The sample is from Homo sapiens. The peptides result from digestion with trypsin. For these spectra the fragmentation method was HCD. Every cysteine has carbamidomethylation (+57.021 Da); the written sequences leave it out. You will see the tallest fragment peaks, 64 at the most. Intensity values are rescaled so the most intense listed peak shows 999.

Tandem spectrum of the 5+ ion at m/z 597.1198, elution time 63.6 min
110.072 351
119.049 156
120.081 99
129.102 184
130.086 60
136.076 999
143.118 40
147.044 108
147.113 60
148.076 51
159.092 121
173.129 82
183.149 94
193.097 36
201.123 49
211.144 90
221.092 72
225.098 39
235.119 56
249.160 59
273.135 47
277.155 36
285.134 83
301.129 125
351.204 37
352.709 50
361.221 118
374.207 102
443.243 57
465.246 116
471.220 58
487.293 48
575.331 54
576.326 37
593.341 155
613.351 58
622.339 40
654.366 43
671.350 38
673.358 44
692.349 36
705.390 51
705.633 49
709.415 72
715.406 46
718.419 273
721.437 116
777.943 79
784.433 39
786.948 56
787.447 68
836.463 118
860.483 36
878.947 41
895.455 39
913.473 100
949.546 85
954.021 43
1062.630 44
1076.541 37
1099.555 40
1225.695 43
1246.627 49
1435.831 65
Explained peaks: immonium H (110.072), immonium F (120.081), y1-H2O (129.102), y1-NH3 (130.086), immonium Y (136.076), y1 (147.113), immonium W (159.092), int SL-CO (173.129), int PL-CO (183.149), a2 (193.097), int SL (201.123), int PL (211.144), b2 (221.092), int HS (225.098), int HP (235.119), int YH-CO (273.135), y2-NH3 (277.155), int FH (285.134), int YH (301.129), y3 (351.204), y6-NH3++ (352.709), y6++ (361.221), int PLY (374.207), y4 (465.246), int PLYL (487.293), y5 (593.341), y10++ (613.351), y12-H2O++ (709.415), int PLYLLD (715.406), y12++ (718.419), y6 (721.437), y13-H2O++ (777.943), y13++ (786.948), y13++ 13C (787.447), y7 (836.463), y14++ (860.483), b14++ (878.947), y8 (949.546), y9 (1062.630), b9 (1076.541), y10 (1225.695), y12 (1435.831)
Ranked matches:
  YGLYHSLLEWFHPLYLLDKKNGFK 99%
Precursor mass error: -0.5 ppm; Bond coverage: 14 of 23; Protein match: Tissue alpha-L-fucosidase (FUCA1, P04066); Residues: 179-202; Organism: Homo sapiens; Observed mass: 2980.563 Da; Order not shown by the fragments: Y1-G2, L3-E9, P13-L14, G22-F23